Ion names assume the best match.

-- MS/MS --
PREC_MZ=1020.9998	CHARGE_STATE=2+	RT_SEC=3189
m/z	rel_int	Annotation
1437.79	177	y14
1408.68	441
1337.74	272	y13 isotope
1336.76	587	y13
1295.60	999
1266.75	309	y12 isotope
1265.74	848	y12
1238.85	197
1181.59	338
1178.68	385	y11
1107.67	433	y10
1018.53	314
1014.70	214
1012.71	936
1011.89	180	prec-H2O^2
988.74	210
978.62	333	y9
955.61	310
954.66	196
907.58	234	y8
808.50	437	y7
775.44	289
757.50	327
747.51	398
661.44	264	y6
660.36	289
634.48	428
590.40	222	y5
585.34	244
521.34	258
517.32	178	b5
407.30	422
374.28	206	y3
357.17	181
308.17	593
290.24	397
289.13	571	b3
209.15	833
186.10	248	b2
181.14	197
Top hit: ANCIDSTASAEAVFASEVKK
Confidence: firm
Protein match: rRNA 2'-O-methyltransferase fibrillarin (Fbl, P35550) | Location: 272-291 | Species: Mus musculus | Measured neutral mass: 2039.985 Da | Order not shown by the fragments: A1-N2, I4-D5, S16-E17, V18-K20

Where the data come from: The sample analysed here came from Mus musculus. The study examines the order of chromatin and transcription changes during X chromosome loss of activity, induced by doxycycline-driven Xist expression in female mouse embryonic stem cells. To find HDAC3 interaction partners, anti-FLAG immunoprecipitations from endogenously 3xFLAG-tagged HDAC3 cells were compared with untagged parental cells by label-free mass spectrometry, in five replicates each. Nuclear extracts, anti-FLAG M2 magnetic bead IP, on-bead trypsin/LysC digestion, C18 StageTip desalting; nano-LC on 50 cm C18 column, 100 min gradient, Orbitrap Fusion with HCD fragmentation and ion trap MS2; label-free quantification. Conditions of this sample: strain: TX1072 female embryonic stem cell line or derived clone; material: embryonic stem cell nuclear extract; extract: anti-FLAG immunoprecipitation, on-bead digest. Digest: trypsin. These are HCD spectra acquired on Orbitrap Fusion. Fragments were measured at unit resolution, so match them within 0.5 m/z.